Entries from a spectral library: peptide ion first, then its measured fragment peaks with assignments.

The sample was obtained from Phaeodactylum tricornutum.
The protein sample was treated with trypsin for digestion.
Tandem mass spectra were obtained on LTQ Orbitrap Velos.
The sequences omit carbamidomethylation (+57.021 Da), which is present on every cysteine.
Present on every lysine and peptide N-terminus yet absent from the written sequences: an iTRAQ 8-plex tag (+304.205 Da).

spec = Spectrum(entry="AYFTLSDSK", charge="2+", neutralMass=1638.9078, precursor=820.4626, peak_list=[(201.184,100),(376.247,81,"b1+"),(305.210,61,"tag ion"),(219.194,58),(175.119,55),(161.110,44),(539.309,43,"b2+"),(538.349,39,"y2+"),(451.315,34,"y1+"),(203.184,31),(157.097,29),(145.102,26),(686.379,25,"b3+"),(143.101,25),(205.190,25),(787.429,19,"b4+"),(163.111,19),(511.316,19,"a2+"),(1215.561,19),(1335.717,18),(221.194,17),(223.201,17),(183.055,15),(141.094,15),(159.104,15),(149.117,15),(270.181,15),(348.252,14,"a1+"),(418.295,14),(110.071,14),(147.109,14),(1102.576,13,"b7+"),(798.410,13),(162.094,13),(139.086,12),(740.409,12,"y4+"),(769.417,12,"b4-H2O+"),(658.384,12,"a3+"),(212.103,11),(1333.620,11),(900.510,11,"b5+"),(1336.703,11),(129.102,10),(587.314,10),(304.227,10),(136.076,9,"Y immonium"),(188.110,9),(1497.822,9),(427.290,9),(158.090,9),(158.082,9),(406.258,9),(954.544,8,"y6+"),(743.401,8),(452.278,8),(388.247,8),(423.281,8),(362.232,8),(653.377,7,"y3+"),(570.293,7),(233.131,7),(1101.615,7,"y7+"),(112.087,7),(459.268,6)])
Assignment confidence: firm

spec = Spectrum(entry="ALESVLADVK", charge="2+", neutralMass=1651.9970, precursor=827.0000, peak_list=[(451.316,100,"y1+"),(561.290,82),(1348.794,66),(219.194,55),(550.386,50,"y2+"),(821.117,46),(1103.630,44,"b8+"),(1098.607,38),(1434.820,37),(779.495,35),(732.883,34),(850.531,34),(376.249,32,"b1+"),(1381.731,31),(1121.577,29),(1268.642,28),(634.824,27),(305.208,25),(1202.705,25,"b9+"),(564.399,24),(694.403,24),(489.335,23,"b2+"),(1164.685,22,"y8+"),(804.476,21,"b5+"),(221.194,20),(525.769,20),(806.402,20),(805.782,19),(1015.023,18),(849.529,18,"y5+"),(736.448,18,"y4+"),(618.374,18,"b3+"),(818.004,17,"prec-H2O++"),(917.566,17,"b6+"),(782.424,17),(997.595,17),(1088.528,16),(1277.756,16,"y9+"),(1104.620,16),(1088.074,16),(623.367,16),(1145.568,15),(741.897,15),(821.470,15),(1015.500,14),(815.429,14),(1435.800,14),(561.801,14),(1035.648,13,"y7+"),(1430.761,12),(691.374,12),(988.582,11,"b7+"),(566.349,11),(1482.809,11),(692.466,11),(774.363,11),(223.202,10),(790.482,10),(695.373,10),(143.100,10),(818.517,10),(976.817,10),(705.411,10,"b4+"),(1146.508,9)])
Assignment confidence: firm

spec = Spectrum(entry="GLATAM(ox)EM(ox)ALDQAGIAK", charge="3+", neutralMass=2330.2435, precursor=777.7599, peak_list=[(820.400,100),(692.457,97,"y4+"),(522.351,85,"y2+"),(606.797,76),(571.279,65),(763.495,41,"y5+"),(451.315,38,"y1+"),(1006.577,32,"y7+"),(663.338,25),(848.912,23),(720.852,20),(635.435,18,"y3+"),(1212.583,17,"b9+"),(1325.675,16,"b10+"),(891.554,13,"y6+"),(546.354,12,"b3+"),(784.883,12),(811.398,11),(1440.694,11,"b11+"),(1141.550,11,"b8+"),(497.760,10),(865.472,10,"b6+"),(718.435,10,"b5+"),(994.513,10,"b7+"),(772.079,9,"prec-NH3+++"),(647.398,9,"b4+"),(691.451,9),(788.399,8),(771.760,8),(740.423,8),(232.141,8),(811.889,8),(219.194,7),(475.313,7,"b2+"),(756.427,7),(606.300,6),(768.910,6),(1014.027,6),(729.359,6),(521.352,6),(597.791,5),(720.356,5),(978.499,5),(357.179,5),(1119.676,5),(1205.598,5),(1127.118,5),(1249.615,5),(989.563,5),(840.413,5),(768.414,4),(305.210,4,"tag ion"),(819.916,4),(729.876,4),(244.092,4,"int(DQ)"),(562.275,4),(372.154,4),(446.279,4,"y6++"),(447.188,4,"int(M(ox)ALD)"),(552.367,3),(1092.500,3),(771.391,3),(570.770,3),(607.792,3)])
Assignment confidence: firm

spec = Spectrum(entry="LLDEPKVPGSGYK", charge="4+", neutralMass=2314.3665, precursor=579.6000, peak_list=[(652.902,100,"b6++"),(702.436,81,"b7++"),(912.507,72,"y6+"),(456.757,70,"y6++"),(451.316,46,"y1+"),(522.352,30),(418.294,27,"b1+"),(775.448,25,"b4+"),(646.404,24,"b3+"),(1004.530,22),(409.735,20),(635.436,17),(305.209,16,"tag ion"),(531.377,16,"b2+"),(688.438,15),(652.403,12),(447.751,11,"y6-H2O++"),(530.356,11,"int(PK)"),(136.076,11,"Y immonium"),(815.456,11,"y5+"),(782.467,11),(770.967,10,"y9++"),(219.194,10),(701.936,9),(614.376,9,"y2+"),(894.491,9,"y6-H2O+"),(391.739,9),(889.523,8),(461.300,8),(671.397,8,"y3+"),(502.768,8),(245.077,8,"int(DE)"),(562.345,7),(840.439,7),(758.429,7,"y4+"),(747.425,7),(629.422,7,"int(PKV)"),(265.682,6),(221.195,6),(953.523,6),(849.532,6),(1103.591,6),(852.005,6,"b11++ M+1"),(633.380,6),(102.055,5,"E immonium"),(155.081,5,"int(PG)"),(242.113,5,"int(PGS)"),(388.281,5),(201.184,4),(147.109,4),(301.218,4),(911.513,4),(851.503,4,"b11++"),(251.685,4),(223.201,4),(450.313,4),(774.436,4),(445.257,4),(741.359,4),(643.900,4,"b6-H2O++"),(307.693,4,"y2++"),(456.253,4),(779.470,4,"b9++"),(434.200,4)])
Assignment confidence: firm

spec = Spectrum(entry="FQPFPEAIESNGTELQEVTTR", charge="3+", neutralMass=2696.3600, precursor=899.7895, peak_list=[(580.336,100,"b2+"),(1495.870,87),(434.254,77),(824.458,77,"b4+"),(451.316,72),(219.194,64),(547.337,47),(1121.592,43,"b7+"),(1236.677,42),(1123.588,41),(298.141,39,"int(PEA)"),(618.375,37),(1366.816,37),(1253.740,33),(201.184,32),(975.519,28,"y8+"),(1133.581,27,"y10+"),(452.278,26,"b1+"),(733.379,26,"y6+"),(305.208,24),(1182.708,24),(1349.770,23),(689.410,23),(846.467,23,"y7+"),(1334.647,22,"y12+"),(227.103,22),(905.485,20),(1052.560,20),(605.327,19,"y5+"),(377.214,19,"y3+"),(221.194,19),(258.155,19,"y2-H2O+"),(564.405,18),(1050.544,18,"b6+"),(1581.908,17),(404.277,16),(891.542,16),(562.297,15),(660.323,15),(143.100,15),(1247.636,15,"y11+"),(1463.702,15,"y13+"),(1111.665,14),(677.475,14),(1464.682,14),(1446.697,13,"y13-NH3+"),(796.467,13,"a4+"),(223.201,13),(1234.674,13,"b8+"),(748.516,12),(1316.656,12,"y12-H2O+"),(175.120,12,"y1+"),(1051.560,12),(1317.622,11,"y12-NH3+"),(398.736,11),(836.450,11),(217.134,11),(412.731,11),(1336.673,11),(205.190,11),(147.110,11),(141.094,11),(1338.658,11),(879.161,10)])
Assignment confidence: firm